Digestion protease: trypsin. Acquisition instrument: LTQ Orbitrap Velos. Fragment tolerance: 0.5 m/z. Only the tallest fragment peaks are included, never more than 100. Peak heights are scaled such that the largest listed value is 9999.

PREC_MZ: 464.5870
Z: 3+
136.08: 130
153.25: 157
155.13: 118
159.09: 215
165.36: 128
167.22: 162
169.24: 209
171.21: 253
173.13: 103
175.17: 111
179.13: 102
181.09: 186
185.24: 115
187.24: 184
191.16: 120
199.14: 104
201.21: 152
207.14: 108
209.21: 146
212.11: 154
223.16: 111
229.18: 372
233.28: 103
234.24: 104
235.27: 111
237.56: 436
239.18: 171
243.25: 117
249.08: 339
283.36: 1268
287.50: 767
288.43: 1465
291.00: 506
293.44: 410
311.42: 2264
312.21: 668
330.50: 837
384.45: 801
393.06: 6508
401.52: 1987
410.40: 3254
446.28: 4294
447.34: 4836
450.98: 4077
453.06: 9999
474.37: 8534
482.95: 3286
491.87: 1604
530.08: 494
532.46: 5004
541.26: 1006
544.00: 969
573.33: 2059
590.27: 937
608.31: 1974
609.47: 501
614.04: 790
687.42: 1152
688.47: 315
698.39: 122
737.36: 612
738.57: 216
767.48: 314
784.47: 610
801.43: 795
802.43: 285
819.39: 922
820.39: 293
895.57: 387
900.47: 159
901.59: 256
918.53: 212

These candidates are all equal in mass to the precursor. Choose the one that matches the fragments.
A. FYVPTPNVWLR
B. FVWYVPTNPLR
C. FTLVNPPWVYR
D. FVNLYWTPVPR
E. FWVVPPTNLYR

A
Matching b and y ions: 16 for A, 3 for B, 4 for C, 5 for D and 6 for E.

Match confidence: 99%
Marked peaks:
474.37 y3
393.06 y6++
532.46 y9-H2O++
450.98 b8-H2O++
482.95 y8-H2O++
410.40 b7++ or b3
311.42 b2
573.33 y4
401.52 b7-H2O++
608.31 b5
491.87 y8++
288.43 y2
283.36 a2
687.42 y5
541.26 y9++
544.00 b9-H2O++
590.27 b5-H2O
819.39 b7
801.43 b7-H2O
614.04 y10-H2O++
784.47 y6
688.47 y5 isotope
767.48 y6-NH3
820.39 b7 isotope
901.59 b8-NH3
159.09 Imm-W
918.53 b8